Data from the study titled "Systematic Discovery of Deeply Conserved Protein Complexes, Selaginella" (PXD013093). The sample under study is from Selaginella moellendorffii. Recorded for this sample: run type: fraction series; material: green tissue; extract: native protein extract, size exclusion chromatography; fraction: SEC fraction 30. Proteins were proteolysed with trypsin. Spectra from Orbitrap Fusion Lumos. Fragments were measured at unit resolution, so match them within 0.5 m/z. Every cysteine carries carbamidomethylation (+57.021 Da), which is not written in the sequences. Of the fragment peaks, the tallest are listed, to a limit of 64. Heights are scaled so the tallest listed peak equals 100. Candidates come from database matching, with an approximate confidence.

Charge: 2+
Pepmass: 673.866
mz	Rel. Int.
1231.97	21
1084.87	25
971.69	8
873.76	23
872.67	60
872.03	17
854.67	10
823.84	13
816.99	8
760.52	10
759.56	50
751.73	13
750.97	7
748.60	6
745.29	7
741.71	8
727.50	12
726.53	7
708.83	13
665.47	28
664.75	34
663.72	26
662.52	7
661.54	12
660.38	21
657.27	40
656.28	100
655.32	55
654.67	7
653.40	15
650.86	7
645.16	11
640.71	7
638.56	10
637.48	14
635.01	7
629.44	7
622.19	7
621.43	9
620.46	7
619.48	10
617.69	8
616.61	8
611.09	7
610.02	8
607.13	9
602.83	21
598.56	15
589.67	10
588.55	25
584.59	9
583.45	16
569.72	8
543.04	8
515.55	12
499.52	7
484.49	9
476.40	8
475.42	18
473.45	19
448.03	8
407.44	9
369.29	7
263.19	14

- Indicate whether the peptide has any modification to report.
  None to report.

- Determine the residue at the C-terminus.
  P (proline).

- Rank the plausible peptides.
  GSTDDIAVIVIFP
Assignment confidence: 99%
Close rivals: -

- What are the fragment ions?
  263.19 [y2]; 475.42 [y4]; 588.55 [y5]; 660.38 [b7]; 759.56 [b8]; 872.67 [b9]; 971.69 [b10]; 1084.87 [b11]; 1231.97 [b12]; 854.67 [b9-H2O]; 664.75 [precursor-H2O++]; 589.67 [y5 iso1]; 760.52 [b8 iso1]; 873.76 [b9 iso1]

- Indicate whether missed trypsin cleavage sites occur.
  None present.

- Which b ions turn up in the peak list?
  b7, b8, b9, b10, b11 and b12.

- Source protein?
  protein-serine/threonine phosphatase (SELMODRAFT_271790, D8SQA0), residues 321 to 333 (shared; other genes: 1).

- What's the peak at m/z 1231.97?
  The peak at m/z 1231.97 is b12: the first 12 residues (GSTDDIAVIVIF), charge 1+.